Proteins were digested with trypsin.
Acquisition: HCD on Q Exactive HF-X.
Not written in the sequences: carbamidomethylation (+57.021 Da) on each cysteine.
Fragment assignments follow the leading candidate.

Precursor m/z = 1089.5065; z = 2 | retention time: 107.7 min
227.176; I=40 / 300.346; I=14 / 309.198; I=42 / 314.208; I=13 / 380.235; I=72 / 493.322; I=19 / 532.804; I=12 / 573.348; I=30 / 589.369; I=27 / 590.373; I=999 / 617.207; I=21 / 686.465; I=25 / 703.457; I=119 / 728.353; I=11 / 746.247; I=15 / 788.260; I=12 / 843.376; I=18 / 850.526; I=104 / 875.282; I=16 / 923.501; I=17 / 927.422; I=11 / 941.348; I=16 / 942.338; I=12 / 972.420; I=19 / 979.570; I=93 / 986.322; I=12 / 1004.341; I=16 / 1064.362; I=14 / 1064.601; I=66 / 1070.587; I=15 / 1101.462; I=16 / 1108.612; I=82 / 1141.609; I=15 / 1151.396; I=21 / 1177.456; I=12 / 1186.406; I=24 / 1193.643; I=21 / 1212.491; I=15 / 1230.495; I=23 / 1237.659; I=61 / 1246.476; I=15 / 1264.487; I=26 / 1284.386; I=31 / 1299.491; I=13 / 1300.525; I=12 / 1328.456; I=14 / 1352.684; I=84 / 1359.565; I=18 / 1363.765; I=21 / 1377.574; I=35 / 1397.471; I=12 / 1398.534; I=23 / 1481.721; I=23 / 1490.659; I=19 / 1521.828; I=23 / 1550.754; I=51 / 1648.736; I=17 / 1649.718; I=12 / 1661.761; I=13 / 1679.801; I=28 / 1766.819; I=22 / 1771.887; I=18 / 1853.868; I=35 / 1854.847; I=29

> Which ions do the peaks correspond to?
m/z 227.176: b_2
m/z 309.198: y_2
m/z 314.208: b_3
m/z 380.235: y_3
m/z 493.322: y_4
m/z 573.348: y_5-NH3
m/z 590.373: y_5
m/z 703.457: y_6
m/z 728.353: b_7-H3PO4
m/z 843.376: b_8-H3PO4
m/z 850.526: y_7
m/z 927.422: y_16-H3PO4 2+
m/z 941.348: b_8
m/z 972.420: b_9-H3PO4
m/z 979.570: y_8
m/z 1101.462: b_10-H3PO4
m/z 1108.612: y_9
m/z 1230.495: b_11-H3PO4
m/z 1237.659: y_10
m/z 1352.684: y_11
m/z 1377.574: b_12-H3PO4
m/z 1481.721: y_12
m/z 1490.659: b_13-H3PO4
m/z 1550.754: y_13-H3PO4
m/z 1648.736: y_13
m/z 1679.801: y_14-H3PO4
m/z 1766.819: y_15-H3PO4
m/z 1853.868: y_16-H3PO4

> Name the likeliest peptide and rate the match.
#1 LLSSES(ph)EDEEEFIPLAQR(+6): 95%